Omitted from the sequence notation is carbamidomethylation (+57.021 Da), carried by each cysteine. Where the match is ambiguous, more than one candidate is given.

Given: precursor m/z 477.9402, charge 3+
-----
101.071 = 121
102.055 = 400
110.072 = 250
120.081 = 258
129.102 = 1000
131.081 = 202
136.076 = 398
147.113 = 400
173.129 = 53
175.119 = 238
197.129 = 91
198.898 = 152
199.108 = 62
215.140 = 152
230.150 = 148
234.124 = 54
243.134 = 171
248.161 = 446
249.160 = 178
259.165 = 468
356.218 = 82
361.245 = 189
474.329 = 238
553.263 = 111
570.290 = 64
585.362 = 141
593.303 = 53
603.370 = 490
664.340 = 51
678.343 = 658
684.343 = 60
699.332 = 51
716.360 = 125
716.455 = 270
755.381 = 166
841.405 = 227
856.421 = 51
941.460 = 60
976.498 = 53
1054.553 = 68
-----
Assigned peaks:
m/z 147.113: y1 +K
m/z 248.161: y2 +T
m/z 361.245: y3 +L
m/z 474.329: y4 +L
m/z 603.370: y5 +E
m/z 716.455: y6 +I
m/z 716.360: b6
m/z 129.102: y1-H2O
m/z 230.150: y2-H2O
m/z 585.362: y5-H2O
m/z 199.108: b2-NH3
m/z 570.290: b5-H2O
m/z 699.332: b6-NH3
m/z 941.460: b8-NH3
m/z 356.218: int. IEL
m/z 101.071: immonium Q
m/z 102.055: immonium E
ID: KSKDEQIELLTK (high)
PTMs: none | Formula: C62H110N16O22 | Theoretical neutral mass: 1430.7981 Da | Mass error: +0.5 ppm | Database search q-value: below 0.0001 | Protein's organism: Schistosoma mansoni

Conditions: Species of origin: Schistosoma mansoni. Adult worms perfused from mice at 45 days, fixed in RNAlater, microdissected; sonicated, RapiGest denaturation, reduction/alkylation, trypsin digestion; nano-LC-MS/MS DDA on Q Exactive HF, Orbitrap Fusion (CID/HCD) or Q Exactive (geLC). Sample conditions: material: esophageal fragment; time: adult, 45 days after mouse infection. Protease: trypsin.